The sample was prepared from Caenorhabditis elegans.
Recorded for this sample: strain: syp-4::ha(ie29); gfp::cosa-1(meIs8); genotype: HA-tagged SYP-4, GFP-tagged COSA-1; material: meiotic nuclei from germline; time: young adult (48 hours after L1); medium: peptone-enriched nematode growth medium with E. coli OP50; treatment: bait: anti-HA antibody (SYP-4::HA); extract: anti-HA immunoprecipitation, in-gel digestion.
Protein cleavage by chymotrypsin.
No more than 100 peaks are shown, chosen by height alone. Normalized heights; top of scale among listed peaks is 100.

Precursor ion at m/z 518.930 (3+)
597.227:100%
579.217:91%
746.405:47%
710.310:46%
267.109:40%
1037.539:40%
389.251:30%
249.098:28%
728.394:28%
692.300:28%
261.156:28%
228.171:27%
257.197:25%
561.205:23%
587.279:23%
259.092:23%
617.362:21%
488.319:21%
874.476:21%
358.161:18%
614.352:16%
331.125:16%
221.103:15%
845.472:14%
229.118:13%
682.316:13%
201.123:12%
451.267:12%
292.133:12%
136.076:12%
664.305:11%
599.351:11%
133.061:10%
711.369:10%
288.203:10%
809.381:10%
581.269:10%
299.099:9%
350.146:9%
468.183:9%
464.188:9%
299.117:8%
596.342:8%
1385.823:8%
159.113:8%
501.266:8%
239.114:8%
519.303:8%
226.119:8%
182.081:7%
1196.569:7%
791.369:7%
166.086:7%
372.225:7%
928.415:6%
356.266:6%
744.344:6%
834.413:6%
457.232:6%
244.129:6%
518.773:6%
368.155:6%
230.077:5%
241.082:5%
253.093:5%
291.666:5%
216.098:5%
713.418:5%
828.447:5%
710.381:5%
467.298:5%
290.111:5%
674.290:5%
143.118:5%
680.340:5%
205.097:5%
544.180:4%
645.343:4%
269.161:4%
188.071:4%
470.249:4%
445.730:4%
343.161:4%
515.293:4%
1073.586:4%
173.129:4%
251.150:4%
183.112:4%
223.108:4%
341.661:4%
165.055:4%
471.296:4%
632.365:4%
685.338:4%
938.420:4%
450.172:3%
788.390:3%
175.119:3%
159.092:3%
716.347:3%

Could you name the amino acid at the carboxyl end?
N = asparagine.

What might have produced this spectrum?
EHTNDLVEEVKKN
ID confidence: 99%

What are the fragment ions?
133.061 is y1, 261.156 is y2, 389.251 is y3, 488.319 is y4, 617.362 is y5, 746.405 is y6, 845.472 is y7, 1073.586 is y9, 267.109 is b2, 368.155 is b3, 597.227 is b5, 299.117 is b5²⁺, 710.310 is b6, 809.381 is b7, 938.420 is b8, 244.129 is y2-NH3, 372.225 is y3-NH3, 471.296 is y4-NH3, 599.351 is y5-H2O, 728.394 is y6-H2O, 828.447 is y7-NH3, 249.098 is b2-H2O, 350.146 is b3-H2O, 464.188 is b4-H2O, 579.217 is b5-H2O, 290.111 is b5-H2O²⁺, 692.300 is b6-H2O, 791.369 is b7-H2O, 239.114 is a2, 682.316 is a6, 201.123 is int DL-CO, 216.098 is int TN, 228.171 is int VK, 229.118 is int DL, 230.077 is int ND, 241.082 is int EE-H2O, 257.197 is int KK, 259.092 is int EE, 331.125 is int TND, 343.161 is int NDL, 356.266 is int VKK, 358.161 is int VEE, 457.232 is int DLVE, 468.183 is int HTND

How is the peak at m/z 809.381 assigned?
m/z 809.381 is due to b7, that is, the first 7 residues (EHTNDLV), charge 1+.

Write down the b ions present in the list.
b2, b3, b5, b6, b7 and b8.

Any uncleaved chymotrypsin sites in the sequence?
It contains 1, located after L6.